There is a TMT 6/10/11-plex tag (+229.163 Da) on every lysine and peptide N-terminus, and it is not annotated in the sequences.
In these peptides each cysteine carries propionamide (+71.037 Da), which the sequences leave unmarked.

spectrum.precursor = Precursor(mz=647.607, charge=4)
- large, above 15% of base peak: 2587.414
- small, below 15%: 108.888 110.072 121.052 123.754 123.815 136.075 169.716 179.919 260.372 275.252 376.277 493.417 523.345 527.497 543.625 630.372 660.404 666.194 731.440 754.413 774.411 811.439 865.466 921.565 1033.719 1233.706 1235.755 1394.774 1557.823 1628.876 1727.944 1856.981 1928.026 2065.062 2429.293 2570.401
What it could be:
#1 VVDRPMLPQEYAVEAHFK [very strong]
Elemental formula: C113[13C]8H189N27[15N]2O31S
Theoretical neutral mass: 2586.4034 Da
Share of listed intensity explained: 82%
Cleavages seen: 9 of 17
Order not shown by the fragments: V1-L7, P8-E10
Assignments:
* 2587.414 = precursor
* 660.404 = y3
* 523.345 = y2
* 1856.981 = b14
* 1928.026 = b15
* 110.072 = imm(H)
* 1628.876 = b12
* 376.277 = y1
* 731.440 = y4
* 1727.944 = b13
* 1394.774 = b10
* 1557.823 = b11
* 2065.062 = b16
* 774.411 = y11^2
* 136.075 = imm(Y)

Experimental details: The sample was sourced from Mus musculus. Recorded for this sample: material: brain myelin; mixed conditions: wild type and FA2H knockout at 6, 13 and 17 months. The digest was prepared with trypsin. Acquisition instrument: LTQ Orbitrap Velos. Note that fragments of known charge are reported as if singly charged.